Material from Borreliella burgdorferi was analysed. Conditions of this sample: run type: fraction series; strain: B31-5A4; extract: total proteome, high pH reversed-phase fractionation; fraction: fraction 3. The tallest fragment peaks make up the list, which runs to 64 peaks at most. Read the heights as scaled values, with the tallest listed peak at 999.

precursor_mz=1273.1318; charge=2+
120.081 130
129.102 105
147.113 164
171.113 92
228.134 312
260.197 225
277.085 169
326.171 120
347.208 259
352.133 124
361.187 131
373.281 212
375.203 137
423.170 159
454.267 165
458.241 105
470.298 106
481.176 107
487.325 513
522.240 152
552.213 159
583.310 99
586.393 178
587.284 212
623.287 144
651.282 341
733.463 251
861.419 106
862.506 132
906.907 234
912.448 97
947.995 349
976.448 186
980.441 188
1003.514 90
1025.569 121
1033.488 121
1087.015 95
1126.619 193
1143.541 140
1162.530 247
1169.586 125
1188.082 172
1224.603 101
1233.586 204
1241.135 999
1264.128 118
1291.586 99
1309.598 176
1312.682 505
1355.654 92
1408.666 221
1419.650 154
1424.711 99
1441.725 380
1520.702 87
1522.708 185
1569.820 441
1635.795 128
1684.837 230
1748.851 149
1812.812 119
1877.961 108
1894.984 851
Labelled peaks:
* 147.11 = y1 +K
* 260.20 = y2 +I
* 373.28 = y3 +L
* 487.33 = y4 +N
* 586.39 = y5 +V
* 733.46 = y6 +F
* 862.51 = y7 +E
* 1025.57 = y8 +Y
* 1126.62 = y9 +T
* 1312.68 = y11 +GE
* 1441.73 = y12 +E
* 1569.82 = y13 +K
* 1684.84 = y14 +D
* 1894.98 = y16 +PL
* 948.00 = y16++
* 1188.08 = y20++
* 171.11 = b2 +VA
* 228.13 = b3 +G
* 375.20 = b4 +F
* 522.24 = b5 +M[+15.9949]
* 651.28 = b6 +E
* 861.42 = b8 +PL
* 976.45 = b9 +D
* 1233.59 = b11 +KE
* 1419.65 = b13 +GE
* 1520.70 = b14 +T
* 1812.81 = b16 +YE
* 906.91 = b16++
* 980.44 = b17++ +F
* 1143.54 = b20++ +VNL
* 129.10 = y1-H2O
* 470.30 = y4-NH3
* 1877.96 = y16-NH3
* 1003.51 = y17-H2O++
* 458.24 = b5-CH4SO
* 587.28 = b6-CH4SO
* 912.45 = b9-CH4SO
* 1169.59 = b11-CH4SO
* 1355.65 = b13-CH4SO
* 347.21 = a4
* 623.29 = a6
* 1241.14 = precursor-CH4SO++
* 1264.13 = precursor-H2O++
* 277.09 = internal M[+15.9949]E
* 326.17 = internal PLD
* 352.13 = internal GFM[+15.9949]
* 361.19 = internal FVN
* 423.17 = internal AGFM[+15.9949]
* 454.27 = internal PLDK
* 481.18 = internal GFM[+15.9949]E
* 583.31 = internal PLDKE
* 120.08 = imm F
Candidate sequences:
1. VAGFM[+15.9949]EPLDKEGETYEFVNLIK, probability 99%
Modified residues: oxidation on M5 | Theoretical neutral mass: 2544.2458 Da | Matched intensity: 86% | Precursor neutral mass: 2544.249 Da | Order not shown by the fragments: V1-A2, P7-L8, G12-E13